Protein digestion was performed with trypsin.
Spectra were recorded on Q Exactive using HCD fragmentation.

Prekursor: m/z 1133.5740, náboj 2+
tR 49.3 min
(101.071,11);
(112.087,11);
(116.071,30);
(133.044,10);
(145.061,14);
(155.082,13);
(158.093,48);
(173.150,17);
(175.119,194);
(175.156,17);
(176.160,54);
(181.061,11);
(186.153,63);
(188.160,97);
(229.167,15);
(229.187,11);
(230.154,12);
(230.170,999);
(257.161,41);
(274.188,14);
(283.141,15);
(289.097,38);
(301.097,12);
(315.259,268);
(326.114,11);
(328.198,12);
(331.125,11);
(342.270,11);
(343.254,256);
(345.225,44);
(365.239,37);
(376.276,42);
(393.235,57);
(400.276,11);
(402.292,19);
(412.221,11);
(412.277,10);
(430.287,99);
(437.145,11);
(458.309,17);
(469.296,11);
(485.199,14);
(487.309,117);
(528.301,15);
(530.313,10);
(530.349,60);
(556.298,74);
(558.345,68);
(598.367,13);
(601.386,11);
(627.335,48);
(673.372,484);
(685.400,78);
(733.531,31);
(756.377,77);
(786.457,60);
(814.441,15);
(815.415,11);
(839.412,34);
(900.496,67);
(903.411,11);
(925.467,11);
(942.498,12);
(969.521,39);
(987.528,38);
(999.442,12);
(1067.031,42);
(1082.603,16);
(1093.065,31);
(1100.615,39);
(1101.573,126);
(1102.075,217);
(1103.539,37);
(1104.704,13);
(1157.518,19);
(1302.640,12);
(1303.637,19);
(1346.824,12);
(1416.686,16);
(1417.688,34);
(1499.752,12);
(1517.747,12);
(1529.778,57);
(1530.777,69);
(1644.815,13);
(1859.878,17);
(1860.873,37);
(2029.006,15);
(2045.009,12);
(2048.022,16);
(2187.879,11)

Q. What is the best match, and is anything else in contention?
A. (+229.16)-ISGADINSIC(+57.02)QESGM(+15.99)LAVR
Probability: 99%

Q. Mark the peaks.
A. 175.119 = y1+, 274.188 = y2+, 345.225 = y3+, 458.309 = y4+, 343.254 = b1+, 430.287 = b2+, 487.309 = b3+, 558.345 = b4+, 673.372 = b5+, 786.457 = b6+, 900.496 = b7+, 987.528 = b8+, 1100.615 = b9+, 1517.747 = b12+, 158.093 = y1-NH3+, 257.161 = y2-NH3+, 328.198 = y3-NH3+, 598.367 = y6-CH4SO+, 685.400 = y7-CH4SO+, 814.441 = y8-CH4SO+, 942.498 = y9-CH4SO+, 1302.640 = y12-CH4SO+, 1416.686 = y13-CH4SO+, 1529.778 = y14-CH4SO+, 412.277 = b2-H2O+, 469.296 = b3-H2O+, 969.521 = b8-H2O+, 1082.603 = b9-H2O+, 315.259 = a1+, 402.292 = a2+, 530.349 = a4+, 1101.573 = prec-CH4SO++, 331.125 = int. SGAD, 101.071 = Q immonium, 112.087 = R-NH3 immonium, 133.044 = C(cam) immonium, 230.170 = whole tag, 1102.075 = prec-CH4SO++ M+1, 1530.777 = y14-CH4SO+ M+1

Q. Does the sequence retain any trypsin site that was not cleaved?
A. None.

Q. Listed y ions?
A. y1, y2, y3 and y4.